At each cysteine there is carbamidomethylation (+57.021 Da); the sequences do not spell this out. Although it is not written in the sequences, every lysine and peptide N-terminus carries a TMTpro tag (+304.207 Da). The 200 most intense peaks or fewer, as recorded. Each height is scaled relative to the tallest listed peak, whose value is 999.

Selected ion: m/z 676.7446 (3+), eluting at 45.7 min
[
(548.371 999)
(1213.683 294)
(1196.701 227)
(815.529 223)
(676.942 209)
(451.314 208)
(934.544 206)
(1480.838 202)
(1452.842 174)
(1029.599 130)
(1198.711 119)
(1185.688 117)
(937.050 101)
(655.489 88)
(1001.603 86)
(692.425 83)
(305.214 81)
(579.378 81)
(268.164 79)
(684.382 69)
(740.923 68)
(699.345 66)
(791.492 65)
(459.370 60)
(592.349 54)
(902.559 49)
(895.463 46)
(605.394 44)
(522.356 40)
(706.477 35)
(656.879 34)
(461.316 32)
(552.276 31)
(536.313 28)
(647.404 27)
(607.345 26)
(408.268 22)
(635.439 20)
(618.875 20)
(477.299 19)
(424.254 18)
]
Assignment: RPSLPSSPSPGLPK
Estimated confidence: almost certain, 99%
Monoisotopic mass: 2027.2025 Da | Bond coverage: 7 of 13 | Protein: Transforming growth factor beta-1-induced transcript 1 protein (TGFB1I1, O43294) | Location: 135-148 | Neutral mass: 2027.212 Da | Order taken from the database: P2-S7, P10-G11
Ions assigned: {"548.371": "y2", "1213.683": "b9", "815.529": "y5", "451.314": "y1", "1480.838": "b12", "1452.842": "y12-H2O", "1029.599": "b7", "1185.688": "a9", "1001.603": "a7", "305.214": "cleaved tag", "268.164": "internal-PGL", "684.382": "b11^2", "740.923": "b12^2", "902.559": "y6", "461.316": "b1", "607.345": "b9^2", "408.268": "y5^2"}

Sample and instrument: Biological source: Homo sapiens. For digestion, trypsin was used. Instrument of acquisition: Q Exactive.